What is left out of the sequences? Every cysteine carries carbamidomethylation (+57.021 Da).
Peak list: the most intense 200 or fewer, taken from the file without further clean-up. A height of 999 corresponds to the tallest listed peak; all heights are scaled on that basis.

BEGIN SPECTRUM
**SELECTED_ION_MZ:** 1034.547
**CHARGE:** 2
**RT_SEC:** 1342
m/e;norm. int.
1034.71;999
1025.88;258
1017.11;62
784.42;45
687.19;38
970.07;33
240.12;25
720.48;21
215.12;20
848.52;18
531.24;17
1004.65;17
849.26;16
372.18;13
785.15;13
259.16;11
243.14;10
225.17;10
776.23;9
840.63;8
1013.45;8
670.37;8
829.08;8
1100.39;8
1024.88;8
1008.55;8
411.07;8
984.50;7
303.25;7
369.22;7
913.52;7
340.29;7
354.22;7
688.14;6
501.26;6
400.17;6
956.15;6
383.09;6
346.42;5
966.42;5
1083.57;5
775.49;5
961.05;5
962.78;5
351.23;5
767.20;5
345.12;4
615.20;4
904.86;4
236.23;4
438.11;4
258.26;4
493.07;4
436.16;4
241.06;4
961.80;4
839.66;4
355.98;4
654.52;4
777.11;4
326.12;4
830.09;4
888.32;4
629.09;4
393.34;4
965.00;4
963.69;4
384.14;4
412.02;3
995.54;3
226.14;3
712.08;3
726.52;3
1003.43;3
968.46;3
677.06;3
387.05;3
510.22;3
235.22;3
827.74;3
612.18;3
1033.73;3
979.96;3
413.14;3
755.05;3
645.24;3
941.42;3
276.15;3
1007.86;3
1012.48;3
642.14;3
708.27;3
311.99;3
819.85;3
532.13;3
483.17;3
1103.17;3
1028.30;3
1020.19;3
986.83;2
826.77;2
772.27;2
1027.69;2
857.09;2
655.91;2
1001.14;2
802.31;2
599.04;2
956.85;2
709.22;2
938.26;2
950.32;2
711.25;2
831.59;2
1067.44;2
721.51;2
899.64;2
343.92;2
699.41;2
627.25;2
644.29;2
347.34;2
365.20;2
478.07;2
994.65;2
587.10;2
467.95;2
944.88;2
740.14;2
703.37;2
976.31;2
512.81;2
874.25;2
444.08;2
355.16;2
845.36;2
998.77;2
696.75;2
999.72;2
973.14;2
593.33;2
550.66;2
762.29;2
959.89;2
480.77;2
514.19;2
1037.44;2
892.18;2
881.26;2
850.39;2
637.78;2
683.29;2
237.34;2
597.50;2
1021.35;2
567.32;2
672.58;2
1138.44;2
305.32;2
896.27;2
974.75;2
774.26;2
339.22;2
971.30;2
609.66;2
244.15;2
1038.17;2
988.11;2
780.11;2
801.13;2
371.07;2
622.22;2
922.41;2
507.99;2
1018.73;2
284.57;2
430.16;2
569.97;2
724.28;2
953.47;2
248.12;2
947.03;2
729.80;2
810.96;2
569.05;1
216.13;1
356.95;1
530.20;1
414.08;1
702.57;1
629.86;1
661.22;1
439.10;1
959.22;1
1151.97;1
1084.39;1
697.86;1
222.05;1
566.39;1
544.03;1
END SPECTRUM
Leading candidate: EIEEKPLEVAQDRNNKR, near certain, 99%
Mods: none | Elemental formula: C86H146N28O31 | Share of listed intensity explained: 22% | Bonds covered: 7 of 16 | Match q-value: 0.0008 | Protein match: Uncharacterized protein YuaE (yuaE, O32078) | Residues: 63-79 | Species: Bacillus subtilis | Order taken from the database: E4-K5, P6-D12, K16-R17
Peak annotations:
303.25 y2
531.24 y4
687.19 y5
720.48 y12++
970.07 y16++
243.14 b2
372.18 b3
400.17 y3-NH3
670.37 y5-NH3
984.50 y8-NH3
1083.57 y9-NH3
225.17 b2-H2O
354.22 b3-H2O
215.12 a2
1025.88 p-H2O++
355.16 b3-H2O isotope
532.13 y4 isotope
688.14 y5 isotope
1084.39 y9-NH3 isotope

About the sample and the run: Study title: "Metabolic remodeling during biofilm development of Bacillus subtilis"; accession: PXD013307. Sample from Bacillus subtilis subsp. subtilis NCIB 3610 = ATCC 6051 = DSM 10. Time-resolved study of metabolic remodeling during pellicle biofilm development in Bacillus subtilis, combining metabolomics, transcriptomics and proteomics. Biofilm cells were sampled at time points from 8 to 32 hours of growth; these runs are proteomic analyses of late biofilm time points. Experimental condition: strain: NCIB 3610; material: pellicle biofilm cells; time: 28 h. Protein digestion was performed with trypsin. Fragmentation = HCD. MS2 resolution: low (0.5 m/z tolerance).